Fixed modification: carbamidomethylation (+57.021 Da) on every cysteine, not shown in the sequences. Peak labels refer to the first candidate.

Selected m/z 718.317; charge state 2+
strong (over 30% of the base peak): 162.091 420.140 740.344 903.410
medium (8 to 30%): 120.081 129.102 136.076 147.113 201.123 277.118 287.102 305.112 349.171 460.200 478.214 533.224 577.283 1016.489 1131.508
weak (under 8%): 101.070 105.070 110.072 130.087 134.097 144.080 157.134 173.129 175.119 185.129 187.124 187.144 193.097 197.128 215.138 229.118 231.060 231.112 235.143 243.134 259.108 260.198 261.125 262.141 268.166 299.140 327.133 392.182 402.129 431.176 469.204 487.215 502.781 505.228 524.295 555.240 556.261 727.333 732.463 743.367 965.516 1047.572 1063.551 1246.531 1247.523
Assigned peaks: {"147.113": "y1", "262.141": "y2", "349.171": "y3", "478.214": "y4", "577.283": "y5", "740.344": "y6", "903.410": "y7", "1016.489": "y8", "305.112": "b2", "420.140": "b3", "533.224": "b4", "129.102": "y1-H2O", "130.087": "y1-NH3", "460.200": "y4-H2O", "287.102": "b2-H2O", "402.129": "b3-H2O", "162.091": "a1", "277.118": "a2", "505.228": "a4", "201.123": "internal-DI-CO", "229.118": "internal-DI", "231.060": "internal-DD", "299.140": "internal-YY-CO", "327.133": "internal-YY", "392.182": "internal-DIY", "431.176": "internal-VESD", "555.240": "internal-DIYY", "120.081": "Imm-F", "136.076": "Imm-Y"}
Proposed sequence: [Acetyl]-FDDIYYVESDK
Confidence: 85%
Monoisotopic mass: 1434.6191 Da | Intensity explained: 80% | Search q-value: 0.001

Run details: organism=Drosophila melanogaster. Proteomic analysis of sperm isolated from seminal vesicles of Drosophila melanogaster males to expand the sperm proteome. Sperm came from 7-day-old virgin and mated males, about 300 males pooled per replicate, with two biological replicates per condition planned. Sperm in LDS buffer with reducing agent, 1D SDS-PAGE, in-gel trypsin digestion; nano C18 EASY-spray column, 120 min acetonitrile gradient; Q Exactive, data-dependent Top 20 MS/MS. Conditions of this sample: strain: w1118; material: sperm from seminal vesicles; time: 7 days old; medium: cornmeal medium. enzyme=trypsin. The instrument was Q Exactive.